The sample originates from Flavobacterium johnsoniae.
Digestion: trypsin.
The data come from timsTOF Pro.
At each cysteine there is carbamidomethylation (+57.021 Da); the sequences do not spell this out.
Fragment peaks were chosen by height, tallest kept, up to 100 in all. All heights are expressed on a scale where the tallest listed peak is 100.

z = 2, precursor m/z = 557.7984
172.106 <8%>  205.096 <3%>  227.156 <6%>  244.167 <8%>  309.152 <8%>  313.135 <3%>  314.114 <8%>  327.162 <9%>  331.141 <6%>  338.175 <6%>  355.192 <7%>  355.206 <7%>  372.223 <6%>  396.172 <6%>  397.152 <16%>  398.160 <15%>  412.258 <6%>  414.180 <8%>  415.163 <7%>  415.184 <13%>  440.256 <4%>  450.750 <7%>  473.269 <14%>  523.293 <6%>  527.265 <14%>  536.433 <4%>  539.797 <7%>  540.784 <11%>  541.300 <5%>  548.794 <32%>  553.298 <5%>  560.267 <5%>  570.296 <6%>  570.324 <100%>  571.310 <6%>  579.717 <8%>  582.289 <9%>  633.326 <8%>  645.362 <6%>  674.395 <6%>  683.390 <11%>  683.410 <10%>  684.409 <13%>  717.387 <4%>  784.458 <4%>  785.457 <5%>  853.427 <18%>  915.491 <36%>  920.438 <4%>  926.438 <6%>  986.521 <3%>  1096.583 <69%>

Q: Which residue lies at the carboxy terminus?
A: The residue is lysine (K).

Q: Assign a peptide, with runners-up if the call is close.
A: QAMTLPTQPK, 99%

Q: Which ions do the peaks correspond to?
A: 570.324 = y5, 915.491 = y8, 548.794 = precursor-H2O++, 853.427 = b8-H2O, 527.265 = b5-H2O, 473.269 = y4, 683.410 = y6, 327.162 = internal-PTQ, 309.152 = internal-PTQ-H2O, 314.114 = b3-NH3, 172.106 = a2, 414.180 = b4-H2O, 244.167 = y2, 355.192 = y3-NH3, 415.163 = b4-NH3, 372.223 = y3, 331.141 = b3, 553.298 = y5-NH3, 784.458 = y7, 986.521 = y9, 313.135 = b3-H2O

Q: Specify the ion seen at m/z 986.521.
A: The identity of the m/z 986.521 peak is y9: the last 9 residues (AMTLPTQPK), charge 1+.